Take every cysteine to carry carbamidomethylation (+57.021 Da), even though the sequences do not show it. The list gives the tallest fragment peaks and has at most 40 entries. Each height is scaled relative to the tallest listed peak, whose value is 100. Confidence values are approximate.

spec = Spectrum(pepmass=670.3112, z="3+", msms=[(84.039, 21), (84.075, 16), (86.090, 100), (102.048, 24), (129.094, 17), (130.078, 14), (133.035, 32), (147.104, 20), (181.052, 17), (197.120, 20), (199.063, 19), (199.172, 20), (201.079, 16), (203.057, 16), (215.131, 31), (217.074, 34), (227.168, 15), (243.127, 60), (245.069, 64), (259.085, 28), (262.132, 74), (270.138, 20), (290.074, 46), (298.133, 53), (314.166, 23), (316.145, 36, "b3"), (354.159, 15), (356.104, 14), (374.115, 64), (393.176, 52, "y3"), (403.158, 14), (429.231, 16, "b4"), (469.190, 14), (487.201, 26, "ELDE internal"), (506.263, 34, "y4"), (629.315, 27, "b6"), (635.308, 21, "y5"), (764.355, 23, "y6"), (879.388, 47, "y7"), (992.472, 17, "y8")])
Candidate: N[Deamidated]SLIEAVCELDEELMDK (prob. 0.95)
Molecular formula: C83H137N19O34S2
Calculated monoisotopic mass: 2007.9017 Da
Bond coverage: 9 of 16
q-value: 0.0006
Protein: Elongation factor G (fusA, P80868)
Position in protein: 212-228
Taxon: Bacillus subtilis
Observed mass: 2007.912 Da
Stretches of unproven order: N1-L3, E5-A6, V7-E9, M15-K17

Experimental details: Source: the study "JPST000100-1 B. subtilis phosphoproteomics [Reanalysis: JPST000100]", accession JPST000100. The sample was obtained from Bacillus subtilis. The protein sample was treated with trypsin for digestion. Analysis was carried out on TripleTOF 5600.